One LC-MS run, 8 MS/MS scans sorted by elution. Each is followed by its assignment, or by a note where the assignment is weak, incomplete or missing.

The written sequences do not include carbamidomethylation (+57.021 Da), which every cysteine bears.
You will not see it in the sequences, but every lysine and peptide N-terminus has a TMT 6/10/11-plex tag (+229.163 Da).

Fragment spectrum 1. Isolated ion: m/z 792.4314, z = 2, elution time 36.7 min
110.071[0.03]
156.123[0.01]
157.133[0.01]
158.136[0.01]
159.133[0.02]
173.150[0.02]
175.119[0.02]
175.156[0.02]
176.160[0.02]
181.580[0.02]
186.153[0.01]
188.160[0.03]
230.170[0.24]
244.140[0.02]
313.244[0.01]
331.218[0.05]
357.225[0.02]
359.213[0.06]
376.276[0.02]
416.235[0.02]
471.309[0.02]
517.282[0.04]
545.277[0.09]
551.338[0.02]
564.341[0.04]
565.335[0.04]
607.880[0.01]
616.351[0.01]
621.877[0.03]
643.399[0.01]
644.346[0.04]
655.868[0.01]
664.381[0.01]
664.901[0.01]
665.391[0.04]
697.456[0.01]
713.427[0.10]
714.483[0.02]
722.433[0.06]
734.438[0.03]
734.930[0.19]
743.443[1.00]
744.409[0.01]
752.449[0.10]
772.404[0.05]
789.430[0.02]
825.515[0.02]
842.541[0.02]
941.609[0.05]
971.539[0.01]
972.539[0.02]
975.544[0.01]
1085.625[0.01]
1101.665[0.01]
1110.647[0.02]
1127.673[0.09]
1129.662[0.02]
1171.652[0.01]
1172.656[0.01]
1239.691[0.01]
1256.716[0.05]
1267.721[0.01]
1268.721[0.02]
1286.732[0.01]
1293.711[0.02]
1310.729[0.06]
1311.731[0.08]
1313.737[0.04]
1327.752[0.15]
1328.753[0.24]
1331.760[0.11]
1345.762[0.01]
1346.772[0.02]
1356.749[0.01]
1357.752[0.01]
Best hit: EGEVQKIS[+79.9663]R
How sure: 0.99
PTMs: phosphorylation on S8 | Mass error: -0.2 ppm | From protein: Telomere repeat-binding zinc finger protein (PF3D7_1209300, Q7KQK4) | Order not shown by the fragments: none
Fragment assignments: y1 at 175.119, whole tag at 230.170, y2-H3PO4 at 244.140, a1 at 331.218, y3-H3PO4 at 357.225, b1 at 359.213, b2 at 416.235, y6-H3PO4^2 at 471.309, a3 at 517.282, b3 at 545.277, y8-H3PO4^2 at 564.341, b6^2 at 565.335, a4 at 616.351, b7^2 at 621.877, b4 at 644.346, y4-H3PO4 at 714.483, prec-H3PO4^2 at 743.443, a5 at 744.409, b5 at 772.404, y5-H3PO4 at 842.541, y6-H3PO4 at 941.609, a6 at 1101.665, y8-H3PO4 at 1127.673, b6 at 1129.662

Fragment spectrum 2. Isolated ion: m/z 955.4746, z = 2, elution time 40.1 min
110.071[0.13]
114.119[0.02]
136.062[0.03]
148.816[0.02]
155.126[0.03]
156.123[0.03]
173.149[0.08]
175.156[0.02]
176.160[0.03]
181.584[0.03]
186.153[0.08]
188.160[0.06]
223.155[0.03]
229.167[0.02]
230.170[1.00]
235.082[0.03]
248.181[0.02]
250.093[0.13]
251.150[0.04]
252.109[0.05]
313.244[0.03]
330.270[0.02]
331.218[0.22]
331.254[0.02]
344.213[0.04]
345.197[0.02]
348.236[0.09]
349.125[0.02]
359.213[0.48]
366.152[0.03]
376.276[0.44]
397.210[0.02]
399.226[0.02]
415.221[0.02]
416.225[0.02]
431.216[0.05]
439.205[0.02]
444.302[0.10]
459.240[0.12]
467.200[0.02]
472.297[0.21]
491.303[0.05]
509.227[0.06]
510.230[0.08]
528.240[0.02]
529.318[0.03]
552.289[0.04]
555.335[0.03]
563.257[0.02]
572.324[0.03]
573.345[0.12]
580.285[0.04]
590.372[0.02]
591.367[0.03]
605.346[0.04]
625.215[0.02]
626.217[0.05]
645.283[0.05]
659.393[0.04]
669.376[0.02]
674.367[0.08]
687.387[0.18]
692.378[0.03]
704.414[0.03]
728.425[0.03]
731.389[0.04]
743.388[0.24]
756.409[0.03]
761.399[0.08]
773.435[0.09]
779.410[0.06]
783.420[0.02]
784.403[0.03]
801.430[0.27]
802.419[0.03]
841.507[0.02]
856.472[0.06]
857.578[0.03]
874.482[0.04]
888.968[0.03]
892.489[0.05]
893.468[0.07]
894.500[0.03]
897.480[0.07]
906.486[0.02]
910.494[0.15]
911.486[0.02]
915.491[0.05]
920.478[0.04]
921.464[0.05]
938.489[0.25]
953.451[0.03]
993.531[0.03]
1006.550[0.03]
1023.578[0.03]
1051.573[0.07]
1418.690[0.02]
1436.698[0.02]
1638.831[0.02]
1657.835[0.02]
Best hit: EITNNHLS[+79.9663]SNDK
How sure: 0.80
Alternative assignments: EITNNHLSS[+79.9663]NDK (0.15)
Localization is not certain.
From protein: Regulator of chromosome condensation-PP1-interacting protein (PF3D7_0919900, Q8I2V4)
Fragment assignments, assuming the first: H immonium at 110.071, int HL-CO at 223.155, whole tag at 230.170, int HL at 251.150, int NH at 252.109, a1 at 331.218, b1 at 359.213, int NNH at 366.152, y1 at 376.276, a2 at 444.302, int TNNH at 467.200, b2 at 472.297, y2 at 491.303, b3-H2O at 555.335, b3 at 573.345, y3 at 605.346, a4 at 659.393, b4-H2O at 669.376, y4-H2O at 674.367, b4 at 687.387, y4 at 692.378, y5-H3PO4 at 761.399, a5 at 773.435, b5-H2O at 783.420, b5-NH3 at 784.403, b5 at 801.430, y6-H3PO4 at 874.482, prec-H3PO4^2 at 906.486, a6 at 910.494, b6-H2O at 920.478, b6-NH3 at 921.464, b6 at 938.489, a7 at 1023.578, b7 at 1051.573, b11-H3PO4 at 1436.698

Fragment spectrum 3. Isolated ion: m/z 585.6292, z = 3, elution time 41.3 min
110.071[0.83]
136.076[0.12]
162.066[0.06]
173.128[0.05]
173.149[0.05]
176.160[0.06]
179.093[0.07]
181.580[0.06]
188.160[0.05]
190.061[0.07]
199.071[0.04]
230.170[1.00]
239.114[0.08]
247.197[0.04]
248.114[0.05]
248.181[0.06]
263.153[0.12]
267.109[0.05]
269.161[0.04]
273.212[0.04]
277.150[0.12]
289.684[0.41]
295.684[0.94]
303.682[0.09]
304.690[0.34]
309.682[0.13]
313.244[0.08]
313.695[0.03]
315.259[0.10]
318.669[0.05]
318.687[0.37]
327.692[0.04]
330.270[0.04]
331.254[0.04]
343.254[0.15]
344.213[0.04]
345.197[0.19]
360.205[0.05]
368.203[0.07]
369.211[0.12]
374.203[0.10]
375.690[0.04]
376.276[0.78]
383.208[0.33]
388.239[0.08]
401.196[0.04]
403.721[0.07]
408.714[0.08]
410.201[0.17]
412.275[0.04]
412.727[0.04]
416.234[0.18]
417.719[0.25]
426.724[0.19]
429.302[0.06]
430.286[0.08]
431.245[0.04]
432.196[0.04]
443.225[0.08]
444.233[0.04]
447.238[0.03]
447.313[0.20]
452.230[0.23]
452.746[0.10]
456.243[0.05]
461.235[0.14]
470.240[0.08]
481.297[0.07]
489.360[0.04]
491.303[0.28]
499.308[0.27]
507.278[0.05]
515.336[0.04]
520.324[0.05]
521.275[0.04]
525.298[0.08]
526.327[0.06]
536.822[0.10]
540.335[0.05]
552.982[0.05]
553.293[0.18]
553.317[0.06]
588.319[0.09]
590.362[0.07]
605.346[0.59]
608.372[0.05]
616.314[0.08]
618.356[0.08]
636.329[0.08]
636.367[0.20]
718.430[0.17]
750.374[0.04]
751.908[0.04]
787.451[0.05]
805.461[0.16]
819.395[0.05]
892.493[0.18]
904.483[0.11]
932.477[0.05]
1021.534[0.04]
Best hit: ISS[+79.9663]HESSINDK
How sure: 0.95
PTMs: phosphorylation on S3 | Mass error: +0.2 ppm | From protein: ABC transporter I family member 1, putative (PF3D7_0319700, O97278) | Order not shown by the fragments: S3-H4
Fragment assignments: H immonium at 110.071, whole tag at 230.170, a1 at 315.259, b4-H3PO4^2 at 318.687, b1 at 343.254, y1 at 376.276, b5-H3PO4^2 at 383.208, b2-H2O at 412.275, b6-H3PO4^2 at 426.724, b2 at 430.286, b5^2 at 432.196, b7-H3PO4^2 at 470.240, y2 at 491.303, b3-H3PO4 at 499.308, y3-NH3 at 588.319, y3 at 605.346, b4-H3PO4 at 636.367, y4 at 718.430, y5-H2O at 787.451, y5 at 805.461, y6 at 892.493, y7 at 1021.534

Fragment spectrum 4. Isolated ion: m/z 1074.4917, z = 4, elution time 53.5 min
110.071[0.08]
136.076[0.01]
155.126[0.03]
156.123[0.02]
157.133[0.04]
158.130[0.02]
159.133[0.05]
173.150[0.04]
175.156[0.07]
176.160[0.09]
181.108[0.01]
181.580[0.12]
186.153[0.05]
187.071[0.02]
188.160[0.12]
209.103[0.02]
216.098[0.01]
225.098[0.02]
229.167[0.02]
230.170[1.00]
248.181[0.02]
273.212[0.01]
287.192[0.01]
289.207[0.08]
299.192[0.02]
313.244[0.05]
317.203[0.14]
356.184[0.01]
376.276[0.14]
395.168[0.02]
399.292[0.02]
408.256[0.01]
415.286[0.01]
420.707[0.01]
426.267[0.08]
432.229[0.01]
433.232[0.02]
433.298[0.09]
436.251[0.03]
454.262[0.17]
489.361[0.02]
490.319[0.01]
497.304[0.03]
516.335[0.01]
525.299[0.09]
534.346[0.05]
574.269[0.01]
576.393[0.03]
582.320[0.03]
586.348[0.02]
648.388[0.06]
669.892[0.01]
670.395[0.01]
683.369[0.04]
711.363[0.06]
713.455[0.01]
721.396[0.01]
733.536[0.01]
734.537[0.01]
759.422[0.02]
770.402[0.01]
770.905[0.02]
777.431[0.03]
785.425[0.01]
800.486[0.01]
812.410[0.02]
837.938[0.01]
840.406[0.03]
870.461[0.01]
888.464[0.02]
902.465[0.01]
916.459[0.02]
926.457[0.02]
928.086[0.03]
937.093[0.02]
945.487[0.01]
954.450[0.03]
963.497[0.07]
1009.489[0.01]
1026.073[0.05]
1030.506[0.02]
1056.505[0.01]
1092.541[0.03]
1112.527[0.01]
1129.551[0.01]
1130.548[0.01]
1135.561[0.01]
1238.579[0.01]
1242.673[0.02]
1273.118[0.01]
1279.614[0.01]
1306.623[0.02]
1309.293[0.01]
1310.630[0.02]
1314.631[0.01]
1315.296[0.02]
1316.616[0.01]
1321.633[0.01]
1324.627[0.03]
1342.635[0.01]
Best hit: SHAGEENTGKS[+79.9663]Y[+79.9663]EGEENTGKSYEGEENTGK
How sure: 0.20
Alternative assignments: SHAGEENTGKS[+79.9663]YEGEENT[+79.9663]GKSYEGEENTGK (0.20); SHAGEENTGKSY[+79.9663]EGEENT[+79.9663]GKSYEGEENTGK (0.10); SHAGEENT[+79.9663]GKS[+79.9663]YEGEENTGKSYEGEENTGK (0.10)
Localization is not certain.
Fragment assignments, assuming the first: H immonium at 110.071, Y immonium at 136.076, whole tag at 230.170, a1 at 289.207, b1 at 317.203, b5^2 at 356.184, y1 at 376.276, int HAGE at 395.168, y2-H2O at 415.286, b6^2 at 420.707, a2 at 426.267, y2 at 433.298, b2-H2O at 436.251, b2 at 454.262, a3 at 497.304, y3-H2O at 516.335, b3 at 525.299, y3 at 534.346, b4 at 582.320, y4 at 648.388, a5 at 683.369, b5 at 711.363, y5-H2O at 759.422, y5 at 777.431, a6 at 812.410, b6 at 840.406, y6-H2O at 888.464, a7 at 926.457, y7-H2O at 945.487, b7 at 954.450, y7 at 963.497, y8 at 1092.541, b9 at 1112.527, y9-NH3 at 1238.579, y10-H2O at 1324.627, y10 at 1342.635

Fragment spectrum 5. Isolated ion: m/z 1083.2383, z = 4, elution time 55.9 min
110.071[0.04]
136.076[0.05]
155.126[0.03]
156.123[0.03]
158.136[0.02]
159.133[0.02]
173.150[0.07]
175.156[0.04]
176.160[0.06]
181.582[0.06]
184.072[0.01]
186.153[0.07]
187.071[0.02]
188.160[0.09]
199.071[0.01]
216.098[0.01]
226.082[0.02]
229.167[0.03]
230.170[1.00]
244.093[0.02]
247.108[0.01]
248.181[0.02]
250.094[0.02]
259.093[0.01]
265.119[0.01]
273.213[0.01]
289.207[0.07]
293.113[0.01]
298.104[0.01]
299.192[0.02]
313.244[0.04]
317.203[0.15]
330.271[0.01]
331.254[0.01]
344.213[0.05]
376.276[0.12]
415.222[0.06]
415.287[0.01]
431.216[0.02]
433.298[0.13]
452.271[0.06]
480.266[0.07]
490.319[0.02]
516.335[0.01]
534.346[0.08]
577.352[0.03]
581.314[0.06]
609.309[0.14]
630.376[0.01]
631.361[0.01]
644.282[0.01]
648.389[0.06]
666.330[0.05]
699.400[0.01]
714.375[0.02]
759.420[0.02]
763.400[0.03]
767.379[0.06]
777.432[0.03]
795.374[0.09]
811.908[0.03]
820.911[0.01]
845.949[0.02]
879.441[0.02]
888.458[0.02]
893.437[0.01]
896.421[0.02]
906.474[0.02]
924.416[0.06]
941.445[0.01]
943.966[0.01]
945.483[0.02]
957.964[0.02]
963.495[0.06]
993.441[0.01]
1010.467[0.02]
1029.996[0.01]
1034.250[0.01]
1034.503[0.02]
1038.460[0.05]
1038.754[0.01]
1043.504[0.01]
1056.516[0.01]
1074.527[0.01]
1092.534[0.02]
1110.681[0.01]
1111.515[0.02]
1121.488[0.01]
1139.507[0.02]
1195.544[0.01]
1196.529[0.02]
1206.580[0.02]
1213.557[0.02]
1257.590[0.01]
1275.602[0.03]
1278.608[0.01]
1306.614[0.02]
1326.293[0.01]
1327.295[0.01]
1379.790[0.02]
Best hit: SYEGEENTGKS[+79.9663]YEGEENTGKS[+79.9663]NEGEENTGK
How sure: 0.65
Alternative assignments: SYEGEENTGKS[+79.9663]YEGEENT[+79.9663]GKSNEGEENTGK (0.20)
Localization is not certain.
From protein: Pinin/SDK/MemA domain-containing protein, putative (PF3D7_1314700, Q8IEG8)
Fragment assignments, assuming the first: Y immonium at 136.076, whole tag at 230.170, a1 at 289.207, b1 at 317.203, y1 at 376.276, y2-H2O at 415.287, y2 at 433.298, a2 at 452.271, b2 at 480.266, y3-H2O at 516.335, y3 at 534.346, a3 at 581.314, b3 at 609.309, y4-H2O at 630.376, y4-NH3 at 631.361, y4 at 648.389, b4 at 666.330, y5-H2O at 759.420, a5 at 767.379, y5 at 777.432, b5 at 795.374, b11-H3PO4^2 at 811.908, y6-H2O at 888.458, b12-H3PO4^2 at 893.437, a6 at 896.421, y6 at 906.474, b6 at 924.416, y7-H2O at 945.483, b13-H3PO4^2 at 957.964, y7 at 963.495, a7 at 1010.467, b7 at 1038.460, y8-H2O at 1074.527, y8 at 1092.534, a8 at 1111.515, b8-H2O at 1121.488, b8 at 1139.507, b9 at 1196.529, y9 at 1206.580, y10-H3PO4 at 1275.602

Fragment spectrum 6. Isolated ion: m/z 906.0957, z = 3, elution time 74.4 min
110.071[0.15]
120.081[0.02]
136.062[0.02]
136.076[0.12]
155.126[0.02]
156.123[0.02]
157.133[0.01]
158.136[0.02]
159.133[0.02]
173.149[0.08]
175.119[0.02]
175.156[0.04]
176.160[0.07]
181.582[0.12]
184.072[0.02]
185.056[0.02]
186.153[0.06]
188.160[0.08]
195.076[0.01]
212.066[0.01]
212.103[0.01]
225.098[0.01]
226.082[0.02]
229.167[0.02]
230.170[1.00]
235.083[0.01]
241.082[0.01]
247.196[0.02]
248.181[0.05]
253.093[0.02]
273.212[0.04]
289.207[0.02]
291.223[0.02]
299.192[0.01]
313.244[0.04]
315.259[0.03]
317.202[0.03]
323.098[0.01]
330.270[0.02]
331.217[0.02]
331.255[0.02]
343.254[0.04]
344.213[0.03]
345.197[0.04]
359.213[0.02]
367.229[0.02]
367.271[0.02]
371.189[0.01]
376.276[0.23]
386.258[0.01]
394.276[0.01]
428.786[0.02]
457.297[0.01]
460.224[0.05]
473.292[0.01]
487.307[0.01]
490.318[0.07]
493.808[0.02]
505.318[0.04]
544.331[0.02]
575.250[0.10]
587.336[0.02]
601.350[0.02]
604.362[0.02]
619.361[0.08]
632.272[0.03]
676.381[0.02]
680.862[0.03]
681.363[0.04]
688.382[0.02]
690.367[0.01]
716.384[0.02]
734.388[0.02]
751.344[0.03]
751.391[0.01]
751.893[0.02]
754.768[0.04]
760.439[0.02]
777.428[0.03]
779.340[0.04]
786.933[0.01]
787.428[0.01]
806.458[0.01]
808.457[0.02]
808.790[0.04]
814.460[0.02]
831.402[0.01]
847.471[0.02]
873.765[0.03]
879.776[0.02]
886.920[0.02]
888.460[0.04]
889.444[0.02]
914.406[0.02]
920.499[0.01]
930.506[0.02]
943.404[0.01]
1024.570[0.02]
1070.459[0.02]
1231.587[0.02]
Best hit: DDDGFYQTCKT[+79.9663]IDENK
How sure: 0.70
Alternative assignments: DDDGFYQT[+79.9663]CKTIDENK (0.25)
Localization is not certain.
From protein: Chloroquine resistance marker protein (PF3D7_1343800, C0H5G6)
Fragment assignments, assuming the first: F immonium at 120.081, Y immonium at 136.076, whole tag at 230.170, a1 at 317.202, b1 at 345.197, y1 at 376.276, b2 at 460.224, y2-NH3 at 473.292, y2 at 490.318, b3 at 575.250, y3-H2O at 601.350, y3 at 619.361, b4 at 632.272, y4-H2O at 716.384, y4 at 734.388, a5 at 751.344, b5 at 779.340, y5 at 847.471, y6-H3PO4 at 930.506, b7 at 1070.459

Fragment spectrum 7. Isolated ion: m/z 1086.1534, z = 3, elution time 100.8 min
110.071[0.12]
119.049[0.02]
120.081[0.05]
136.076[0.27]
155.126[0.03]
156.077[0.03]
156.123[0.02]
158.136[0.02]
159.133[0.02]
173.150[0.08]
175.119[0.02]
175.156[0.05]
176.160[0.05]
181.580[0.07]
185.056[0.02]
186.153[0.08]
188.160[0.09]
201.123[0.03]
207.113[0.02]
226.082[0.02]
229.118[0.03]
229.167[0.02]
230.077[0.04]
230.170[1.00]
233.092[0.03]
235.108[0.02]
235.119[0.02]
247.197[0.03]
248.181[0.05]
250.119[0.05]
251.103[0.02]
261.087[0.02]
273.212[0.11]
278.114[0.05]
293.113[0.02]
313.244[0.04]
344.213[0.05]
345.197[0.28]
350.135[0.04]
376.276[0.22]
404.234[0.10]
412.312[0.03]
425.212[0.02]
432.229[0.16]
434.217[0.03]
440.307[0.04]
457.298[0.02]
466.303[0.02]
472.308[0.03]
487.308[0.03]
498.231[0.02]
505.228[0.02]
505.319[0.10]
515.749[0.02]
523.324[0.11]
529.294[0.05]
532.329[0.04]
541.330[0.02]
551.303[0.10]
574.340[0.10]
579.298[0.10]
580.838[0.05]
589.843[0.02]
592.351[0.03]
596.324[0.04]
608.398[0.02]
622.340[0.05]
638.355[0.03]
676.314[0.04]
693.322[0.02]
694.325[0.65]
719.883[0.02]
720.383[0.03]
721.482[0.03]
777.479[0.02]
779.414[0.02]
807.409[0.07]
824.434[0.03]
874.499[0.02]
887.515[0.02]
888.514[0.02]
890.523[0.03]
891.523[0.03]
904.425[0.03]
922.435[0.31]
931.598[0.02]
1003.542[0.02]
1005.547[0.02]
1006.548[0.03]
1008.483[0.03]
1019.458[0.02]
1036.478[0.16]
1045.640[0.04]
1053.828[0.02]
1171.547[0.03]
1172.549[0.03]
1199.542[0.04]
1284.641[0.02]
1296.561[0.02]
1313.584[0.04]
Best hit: DSFDLDNYNYEDYDDNKS[+79.9663]EK
How sure: 0.99
PTMs: phosphorylation on S18 | Mass error: +0.2 ppm | From protein: Protein kinase 1 (PF3D7_0821100, C0H4W5) | Order not shown by the fragments: Y10-S18
Fragment assignments: F immonium at 120.081, Y immonium at 136.076, int DL-CO at 201.123, int SF-CO at 207.113, int DL at 229.118, int DN at 230.077, whole tag at 230.170, int SF at 235.108, int NY-CO at 250.119, int NY at 278.114, int YE at 293.113, b1 at 345.197, int SFD at 350.135, y1 at 376.276, a2 at 404.234, b2 at 432.229, y4-H3PO4^2 at 466.303, int NK at 472.308, y2-H2O at 487.308, y2 at 505.319, y5-H3PO4^2 at 523.324, a3 at 551.303, y3-H3PO4 at 574.340, b3 at 579.298, y6-H3PO4^2 at 580.838, y7-H3PO4^2 at 638.355, b4-H2O at 676.314, b4 at 694.325, y8-H3PO4^2 at 719.883, y8-H3PO4^2 M+1 at 720.383, a5 at 779.414, b5 at 807.409, b6-H2O at 904.425, b6 at 922.435, y4-H3PO4 at 931.598, a7 at 1008.483, b7-NH3 at 1019.458, b7 at 1036.478, y5-H3PO4 at 1045.640, a8 at 1171.547, a8 M+1 at 1172.549, b8 at 1199.542, b9-NH3 at 1296.561, b9 at 1313.584

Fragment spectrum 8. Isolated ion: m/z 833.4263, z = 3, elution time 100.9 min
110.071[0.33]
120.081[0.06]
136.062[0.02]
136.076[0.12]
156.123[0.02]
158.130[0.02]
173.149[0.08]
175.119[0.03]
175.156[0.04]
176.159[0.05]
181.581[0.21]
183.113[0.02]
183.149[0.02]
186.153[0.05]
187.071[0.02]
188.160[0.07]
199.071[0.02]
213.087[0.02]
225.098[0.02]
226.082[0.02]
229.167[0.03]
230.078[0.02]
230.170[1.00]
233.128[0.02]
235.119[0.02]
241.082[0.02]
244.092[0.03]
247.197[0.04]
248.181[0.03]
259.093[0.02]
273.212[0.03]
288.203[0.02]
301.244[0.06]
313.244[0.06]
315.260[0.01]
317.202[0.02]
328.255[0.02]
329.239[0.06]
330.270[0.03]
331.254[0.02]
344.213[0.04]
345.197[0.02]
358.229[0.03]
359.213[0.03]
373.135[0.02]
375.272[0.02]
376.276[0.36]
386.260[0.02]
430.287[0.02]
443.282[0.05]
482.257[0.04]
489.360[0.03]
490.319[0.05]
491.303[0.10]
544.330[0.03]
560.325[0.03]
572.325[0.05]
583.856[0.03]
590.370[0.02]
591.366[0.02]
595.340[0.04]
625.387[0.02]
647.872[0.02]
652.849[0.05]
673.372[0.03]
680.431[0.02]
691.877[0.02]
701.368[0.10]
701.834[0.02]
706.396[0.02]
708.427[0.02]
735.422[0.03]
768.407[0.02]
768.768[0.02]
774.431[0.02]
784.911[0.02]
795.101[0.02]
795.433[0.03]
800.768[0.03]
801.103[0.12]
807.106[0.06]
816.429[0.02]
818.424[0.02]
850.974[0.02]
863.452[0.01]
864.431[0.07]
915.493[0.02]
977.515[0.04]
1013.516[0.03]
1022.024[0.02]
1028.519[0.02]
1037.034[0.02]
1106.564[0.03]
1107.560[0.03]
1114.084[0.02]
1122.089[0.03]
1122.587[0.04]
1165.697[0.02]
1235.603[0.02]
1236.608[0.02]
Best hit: VNEEYIEETFKS[+79.9663]DK
How sure: 0.55
Alternative assignments: VNEEYIEET[+79.9663]FKSDK (0.45)
Localization is not certain.
From protein: Uncharacterized protein (PF3D7_0318500, O77372)
Fragment assignments, assuming the first: F immonium at 120.081, Y immonium at 136.076, whole tag at 230.170, a1 at 301.244, b1 at 329.239, int NEE at 373.135, y1 at 376.276, b2 at 443.282, y2 at 491.303, a3 at 544.330, y3-H3PO4 at 560.325, b3 at 572.325, y7-H3PO4^2 at 647.872, a4 at 673.372, b4 at 701.368, int ETFK at 735.422, prec-H3PO4^3 at 800.768, b5 at 864.431, b6 at 977.515, b7 at 1106.564, b7 M+1 at 1107.560, y6-H3PO4 at 1165.697, b8 at 1235.603, b8 M+1 at 1236.608

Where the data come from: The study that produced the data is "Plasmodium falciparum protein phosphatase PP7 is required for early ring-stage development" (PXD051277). The sample was sourced from Plasmodium falciparum 3D7. The sample: strain: 3D7 DiCre PP7-HA:loxP; material: schizonts (saponin-lysed parasite pellet); medium: RPMI 1640 with Albumax II in human erythrocytes; extract: SMOAC phosphopeptide enrichment, basic reversed-phase fractionation; tmt channels: vehicle (DMSO) vs rapamycin-induced PP7 disruption, 5 each; fraction: fraction 4. For digestion, trypsin was used. Peptides were fragmented with HCD and the spectra were recorded on Orbitrap Eclipse.